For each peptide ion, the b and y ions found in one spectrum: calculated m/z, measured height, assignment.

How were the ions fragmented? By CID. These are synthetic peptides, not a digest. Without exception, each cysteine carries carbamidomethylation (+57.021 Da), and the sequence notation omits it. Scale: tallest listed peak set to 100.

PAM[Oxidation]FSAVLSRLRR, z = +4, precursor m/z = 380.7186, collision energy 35
111.08 1 y2+++
166.11 9 y2++
169.10 6 b2
175.12 8 y1
222.66 1 y3++
229.82 5 y5+++
267.51 9 y6+++
300.53 34 y7+++
300.71 34 y4++
316.13 10 b3
324.21 17 y8+++
331.22 6 y2
344.22 18 y5++
353.22 10 y9+++
400.76 100 y6++
402.25 14 y10+++
444.30 1 y3
449.25 8 b12+++
450.30 91 y7++
451.26 37 y11+++
463.20 11 b4
474.94 46 y12+++
485.82 96 y8++
529.33 17 y9++
538.78 1 b10++
550.23 5 b5
595.32 2 b11++
600.41 1 y4
602.87 15 y10++
621.27 12 b6
676.39 1 y11++
687.44 1 y5
720.34 2 b7

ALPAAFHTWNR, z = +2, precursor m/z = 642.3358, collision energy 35
185.13 1 b2
282.18 1 b3
289.16 1 y2
353.22 1 b4
357.18 1 y5++
424.26 1 b5
430.71 1 y6++
466.23 2 y7++
475.24 2 y3
498.26 1 b9++
501.75 1 y8++
550.28 100 y9++
555.28 1 b10++
571.32 2 b6
576.29 5 y4
606.82 2 y10++
708.38 2 b7
713.35 6 y5
809.43 1 b8
860.42 6 y6
931.45 3 y7
995.51 1 b9
1002.49 1 y8
1099.54 4 y9
1109.55 1 b10

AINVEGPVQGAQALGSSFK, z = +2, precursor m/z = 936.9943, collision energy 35
294.18 1 y2
299.17 7 b3
381.21 3 y3
398.24 8 b4
468.25 7 y4
483.26 1 y10++
525.27 29 y5
527.28 15 b5
547.29 1 y11++
584.30 11 b6
596.82 1 y12++
638.35 17 y6
645.35 2 y13++
673.86 4 y14++
681.36 2 b7
709.39 14 y7
738.38 10 y15++
780.43 15 b8
787.91 19 y16++
837.45 16 y8
844.93 18 y17++
901.48 8 y18++
908.48 44 y9
965.51 49 y10
1036.54 9 b11
1093.56 37 y11
1164.60 9 b12
1192.63 5 y12
1235.64 12 b13
1289.68 56 y13
1346.71 100 y14
1348.72 37 b14
1405.74 4 b15
1475.75 46 y15
1492.78 6 b16
1574.82 4 y16
1579.81 3 b17
1688.86 1 y17
1726.88 5 b18

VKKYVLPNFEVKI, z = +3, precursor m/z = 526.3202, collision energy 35
178.64 1 b3++
180.14 1 y3++
228.17 8 b2
260.17 4 b4++
260.20 4 y2
309.70 3 b5++
318.19 2 y5++
356.27 2 b3
359.27 16 y3
366.24 27 b6++
375.21 1 y6++
414.77 18 b7++
423.74 100 y7++
471.79 14 b8++
480.28 19 y8++
488.31 26 y4
519.33 3 b4
545.33 7 b9++
609.85 31 b10++
611.35 7 y10++
618.40 11 b5
635.38 16 y5
659.38 36 b11++
675.40 44 y11++
723.43 41 b12++
731.48 51 b6
739.44 11 y12++
749.42 10 y6
828.53 3 b7
846.47 37 y7
942.58 2 b8
959.56 2 y8
1058.62 1 y9
1089.65 1 b9
1218.69 1 b10
1221.69 1 y10
1317.76 1 b11

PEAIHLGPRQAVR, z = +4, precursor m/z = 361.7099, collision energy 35
173.12 1 y3++
175.12 6 y1
210.47 1 y5+++
227.10 8 b2
237.15 1 y4++
242.82 1 y6+++
274.64 43 b5++
298.14 9 b3
299.52 5 y8+++
315.20 2 y5++
324.52 7 b9+++
331.19 5 b6++
345.21 33 y9+++
345.22 33 y3
363.72 1 y6++
367.21 1 b10+++
390.88 2 b11+++
392.23 100 y7++
406.58 39 y11+++
408.22 1 b8++
411.22 15 b4
423.91 1 b12+++
448.77 83 y8++
449.59 81 y12+++
473.28 5 y4
486.27 2 b9++
517.30 21 y9++
548.28 19 b5
550.30 1 b10++
573.85 6 y10++
585.82 2 b11++
609.36 2 y11++
635.36 1 b12++
718.39 1 b7
815.44 1 b8

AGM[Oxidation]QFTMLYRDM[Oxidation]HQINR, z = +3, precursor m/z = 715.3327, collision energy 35
276.10 8 b3
289.16 2 y2
334.19 1 y5++
402.25 4 y3
404.16 6 b4
407.70 13 y6++
465.22 3 y7++
530.30 30 y4
543.27 15 y8++
551.23 16 b5
608.29 56 b10++
624.80 33 y9++
652.28 11 b6
667.36 16 y5
681.34 33 y10++
739.32 4 b12++
746.86 29 y11++
783.32 2 b7
797.38 100 y12++
807.85 5 b13++
814.40 4 y6
870.92 89 y13++
871.88 31 b14++
896.40 8 b8
928.42 7 b15++
929.43 6 y7
934.95 87 y14++
985.44 7 b16++
1008.47 7 y15++
1059.46 2 b9
1085.53 1 y8
1215.56 7 b10
1330.59 4 b11
1477.63 1 b12

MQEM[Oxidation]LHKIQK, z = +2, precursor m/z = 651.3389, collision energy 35
260.11 38 b2
275.17 27 y2
327.21 2 y5++
388.26 73 y3
389.15 47 b3
393.67 1 b6++
457.27 16 y7++
457.71 16 b7++
514.26 17 b8++
516.35 93 y4
521.79 42 y8++
536.18 21 b4
578.29 97 b9++
585.82 31 y9++
653.41 2 y5
766.49 36 y6
786.33 77 b6
913.53 48 y7
914.42 95 b7
1027.51 100 b8
1042.57 56 y8
1155.56 44 b9
1170.63 2 y9

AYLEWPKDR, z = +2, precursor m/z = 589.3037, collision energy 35
175.12 12 y1
235.11 23 b2
258.15 2 y4++
290.15 4 y2
348.19 16 b3
351.19 11 y5++
415.71 7 y6++
418.24 4 y3
472.25 55 y7++
477.23 18 b4
502.25 3 b8++
515.29 100 y4
553.79 21 y8++
663.31 19 b5
701.37 76 y5
760.37 3 b6
830.42 42 y6
888.46 1 b7
943.50 21 y7
1003.49 47 b8
1106.56 1 y8

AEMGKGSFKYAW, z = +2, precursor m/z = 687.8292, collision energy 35
201.09 5 b2
205.10 10 y1
276.13 11 y2
331.15 1 b7++
332.13 5 b3
389.15 4 b4
401.20 3 y6++
439.20 7 y3
468.73 2 b9++
517.24 9 b5
522.27 11 y9++
550.27 18 b10++
567.29 13 y4
574.27 6 b6
585.78 68 b11++
587.79 100 y10++
652.31 9 y11++
661.30 16 b7
714.36 6 y5
801.39 9 y6
808.37 16 b8
858.41 43 y7
936.46 29 b9
986.51 8 y8
1043.53 17 y9
1099.52 15 b10
1170.56 20 b11
1174.57 6 y10
1303.61 1 y11

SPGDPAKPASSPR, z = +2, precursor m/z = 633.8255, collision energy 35
185.09 1 b2
242.11 4 b3
272.17 2 y2
307.67 1 y6++
327.17 1 b7++
357.14 37 b4
359.20 3 y3
371.71 5 y7++
407.23 1 y8++
411.21 1 b9++
446.24 4 y4
454.19 1 b5
455.76 71 y9++
498.24 1 b11++
513.27 12 y10++
517.27 3 y5
525.23 9 b6
541.78 21 y11++
546.77 1 b12++
590.31 17 y12++
614.33 100 y6
653.33 12 b7
742.42 12 y7
750.38 1 b8
813.46 5 y8
821.42 2 b9
908.45 2 b10
910.51 87 y9
995.48 2 b11
1025.54 4 y10
1082.56 5 y11
1092.53 1 b12
1179.61 1 y12

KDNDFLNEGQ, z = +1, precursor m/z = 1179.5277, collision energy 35
333.14 1 y3
358.17 2 b3
447.18 9 y4
473.20 19 b4
560.27 7 y5
620.27 15 b5
707.34 25 y6
733.35 69 b6
822.36 3 y7
847.39 31 b7
936.41 11 y8
976.44 100 b8
1033.46 63 b9
1051.43 17 y9

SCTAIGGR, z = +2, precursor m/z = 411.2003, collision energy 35
175.12 6 y1
201.63 1 y4++
232.14 2 y2
237.15 3 y5++
248.07 9 b2
289.16 9 y3
349.12 5 b3
402.25 100 y4
420.15 2 b4
473.28 7 y5
533.24 5 b5
574.33 22 y6
590.26 1 b6
647.28 2 b7
734.36 1 y7

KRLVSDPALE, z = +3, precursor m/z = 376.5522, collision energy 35
143.11 1 b2++
148.06 13 y1
249.18 1 b4++
261.14 7 y2
285.20 1 b2
332.18 1 y3
350.21 1 b6++
398.29 1 b3
398.74 1 b7++
429.23 1 y4
434.26 15 b8++
490.80 100 b9++
497.36 1 b4
544.26 1 y5
584.39 1 b5
699.41 1 b6
730.36 1 y7
796.47 1 b7
843.45 1 y8
867.50 1 b8